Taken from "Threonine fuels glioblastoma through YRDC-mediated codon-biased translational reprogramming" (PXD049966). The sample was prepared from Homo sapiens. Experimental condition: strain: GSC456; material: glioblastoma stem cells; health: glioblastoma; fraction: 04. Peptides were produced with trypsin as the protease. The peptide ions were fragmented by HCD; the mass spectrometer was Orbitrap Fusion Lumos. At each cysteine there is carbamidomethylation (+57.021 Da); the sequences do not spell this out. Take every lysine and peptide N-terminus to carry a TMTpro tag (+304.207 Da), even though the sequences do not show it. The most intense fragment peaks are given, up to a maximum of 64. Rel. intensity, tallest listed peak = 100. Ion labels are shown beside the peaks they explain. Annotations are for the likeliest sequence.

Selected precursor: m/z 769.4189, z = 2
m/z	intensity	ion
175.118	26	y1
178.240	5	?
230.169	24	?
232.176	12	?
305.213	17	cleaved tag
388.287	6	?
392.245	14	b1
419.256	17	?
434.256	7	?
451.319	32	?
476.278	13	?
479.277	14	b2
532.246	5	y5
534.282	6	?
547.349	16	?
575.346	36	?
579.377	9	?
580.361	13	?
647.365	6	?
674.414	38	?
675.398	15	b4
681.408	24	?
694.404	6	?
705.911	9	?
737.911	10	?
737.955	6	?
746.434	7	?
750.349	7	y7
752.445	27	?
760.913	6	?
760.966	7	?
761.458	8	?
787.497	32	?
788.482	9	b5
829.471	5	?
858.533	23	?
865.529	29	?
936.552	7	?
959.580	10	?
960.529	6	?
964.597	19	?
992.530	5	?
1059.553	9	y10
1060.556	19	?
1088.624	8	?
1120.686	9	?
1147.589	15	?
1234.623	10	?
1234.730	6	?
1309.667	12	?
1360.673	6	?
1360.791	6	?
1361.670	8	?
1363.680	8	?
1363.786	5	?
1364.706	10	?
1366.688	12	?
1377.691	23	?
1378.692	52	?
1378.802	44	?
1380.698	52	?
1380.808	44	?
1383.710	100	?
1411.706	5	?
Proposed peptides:
1. SSPVIFAGGQDR | 0.80
2. none of these | 0.20
Observed mass: 1536.823 Da